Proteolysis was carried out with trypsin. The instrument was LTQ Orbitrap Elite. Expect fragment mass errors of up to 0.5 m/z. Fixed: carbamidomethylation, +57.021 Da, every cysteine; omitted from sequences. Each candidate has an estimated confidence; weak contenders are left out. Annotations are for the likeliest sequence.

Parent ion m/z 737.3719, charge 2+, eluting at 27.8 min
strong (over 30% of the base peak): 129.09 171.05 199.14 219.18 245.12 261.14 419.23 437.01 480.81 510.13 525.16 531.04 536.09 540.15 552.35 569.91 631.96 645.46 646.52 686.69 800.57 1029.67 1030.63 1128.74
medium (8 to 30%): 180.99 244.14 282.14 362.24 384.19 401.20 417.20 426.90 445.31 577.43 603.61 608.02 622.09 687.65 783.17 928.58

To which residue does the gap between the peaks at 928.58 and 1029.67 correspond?
Measured gap 101.09 versus residue mass 101.05: a match to threonine (T).

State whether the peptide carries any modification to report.
Affirmative: oxidation on M3.

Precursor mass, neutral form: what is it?
1472.729 Da, calculated as (m/z − 1.00728) × 2.

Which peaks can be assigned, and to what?
y2 +NK (261.14), y3 +T (362.24), y4 +G (419.23), y7 +GPI (686.69), y8 +N (800.57), y9 +Q (928.58), y10 +T (1029.67), y11 +V (1128.74), b2 +TP (199.14), b4 +M(+15.99)V (445.31), y1-H2O (129.09), y2-NH3 (244.14), b2-H2O (180.99), a2 (171.05), a4 (417.20), y8^2 or y4-H2O (401.20), y7 isotope (687.65), y10 isotope (1030.63)

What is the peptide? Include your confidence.
TPM(+15.99)VTQNGPIGTNK, 0.99

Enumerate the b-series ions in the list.
b2 and b4.

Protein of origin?
glucan endo-1,3-beta-D-glucosidase (FOXG_03014, A0A0J9UHW4), residues 172 to 185.